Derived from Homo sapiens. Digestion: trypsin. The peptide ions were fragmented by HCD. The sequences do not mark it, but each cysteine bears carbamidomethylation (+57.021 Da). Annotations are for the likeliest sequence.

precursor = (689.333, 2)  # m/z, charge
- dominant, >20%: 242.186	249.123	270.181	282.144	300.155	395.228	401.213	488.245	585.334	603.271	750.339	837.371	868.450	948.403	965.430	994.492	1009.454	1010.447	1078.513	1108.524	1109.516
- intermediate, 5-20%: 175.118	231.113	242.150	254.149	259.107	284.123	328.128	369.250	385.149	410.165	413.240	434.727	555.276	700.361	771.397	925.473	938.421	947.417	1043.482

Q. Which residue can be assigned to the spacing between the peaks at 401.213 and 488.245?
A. For a gap of 87.032, the match is serine (S), with residue mass 87.032.

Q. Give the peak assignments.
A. y_1+ (175.118), int. LQ (242.150), int. KL (242.186), b_2-H2O+ (282.144), b_2+ (300.155), b_3-H2O+ (395.228), y_3+ (401.213), b_3+ (413.240), y_4+ (488.245), y_5+ (603.271), y_6+ (750.339), y_7+ (837.371), y_8-H2O+ (947.417), y_8-NH3+ (948.403), y_8+ (965.430), y_9+ (1078.513)

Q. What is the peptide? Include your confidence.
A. (+42.01)-EKLQSFDSPER - very strong, 99%

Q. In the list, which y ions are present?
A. y1, y3, y4, y5, y6, y7, y8 and y9.